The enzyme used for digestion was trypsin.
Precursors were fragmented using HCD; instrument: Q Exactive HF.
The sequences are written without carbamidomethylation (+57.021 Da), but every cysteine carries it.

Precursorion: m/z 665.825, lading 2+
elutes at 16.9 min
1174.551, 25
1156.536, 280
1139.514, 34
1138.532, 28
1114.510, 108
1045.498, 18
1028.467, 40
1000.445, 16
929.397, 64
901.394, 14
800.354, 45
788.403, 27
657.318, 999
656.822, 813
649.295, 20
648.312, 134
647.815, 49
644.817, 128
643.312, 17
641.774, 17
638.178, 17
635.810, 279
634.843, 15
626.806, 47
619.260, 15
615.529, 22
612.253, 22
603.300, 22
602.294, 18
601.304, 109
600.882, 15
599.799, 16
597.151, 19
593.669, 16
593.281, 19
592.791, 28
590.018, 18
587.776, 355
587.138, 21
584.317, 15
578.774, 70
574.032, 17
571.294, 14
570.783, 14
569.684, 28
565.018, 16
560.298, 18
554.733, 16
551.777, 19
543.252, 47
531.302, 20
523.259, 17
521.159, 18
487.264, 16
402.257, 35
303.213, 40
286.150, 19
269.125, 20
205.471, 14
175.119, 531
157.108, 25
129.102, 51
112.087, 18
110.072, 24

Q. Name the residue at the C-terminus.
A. R = arginine.

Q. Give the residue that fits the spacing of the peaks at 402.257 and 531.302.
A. Gap 129.045: glutamate (E), residue mass 129.043.

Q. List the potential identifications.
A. ERQEQEEARR, 0.99

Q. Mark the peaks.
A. y1 175.119; y3 402.257; y4 531.302; y6 788.403; y8 1045.498; y8²⁺ 523.259; y9²⁺ 601.304; b2 286.150; b4 543.252; b6 800.354; b7 929.397; b8 1000.445; b9 1156.536; b9²⁺ 578.774; y1-H2O 157.108; y5-NH3 643.312; y8-NH3 1028.467; y9-NH3²⁺ 592.791; b2-NH3 269.125; b9-H2O 1138.532; b9-NH3 1139.514; parent-H2O²⁺ 656.822; parent-NH3²⁺ 657.318; imm(R-NH3) 112.087

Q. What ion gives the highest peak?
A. That's parent-NH3²⁺ at m/z 657.318, in other words the whole peptide after loss of ammonia.